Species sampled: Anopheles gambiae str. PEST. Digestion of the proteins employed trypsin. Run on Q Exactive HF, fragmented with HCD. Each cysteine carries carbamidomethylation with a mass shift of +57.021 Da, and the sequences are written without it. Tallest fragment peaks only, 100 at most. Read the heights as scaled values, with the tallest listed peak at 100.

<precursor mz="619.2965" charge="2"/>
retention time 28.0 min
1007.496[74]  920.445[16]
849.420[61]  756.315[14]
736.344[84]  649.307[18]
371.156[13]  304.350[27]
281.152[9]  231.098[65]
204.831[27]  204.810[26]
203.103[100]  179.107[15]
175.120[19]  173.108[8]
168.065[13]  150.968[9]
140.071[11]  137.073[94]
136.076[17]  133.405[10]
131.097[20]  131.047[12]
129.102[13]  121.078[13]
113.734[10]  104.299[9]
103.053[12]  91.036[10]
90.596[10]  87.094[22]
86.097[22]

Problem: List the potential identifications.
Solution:
#1 TESALSSQQMR - 0.99

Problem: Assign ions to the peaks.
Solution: {"86.097": "L/I immonium", "175.120": "y1", "203.103": "a2", "231.098": "b2", "371.156": "b4-H2O", "649.307": "y5", "736.344": "y6", "849.420": "y7", "920.445": "y8", "1007.496": "y9"}

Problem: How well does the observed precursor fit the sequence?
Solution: The calculated value is m/z 619.2957, and the resulting error is +1.3 ppm.

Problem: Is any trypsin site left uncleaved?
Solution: Zero.

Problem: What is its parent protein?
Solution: Cytosol aminopeptidase (1281173, Q7PYI2), residues 542 to 552.

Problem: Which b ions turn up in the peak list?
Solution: b2.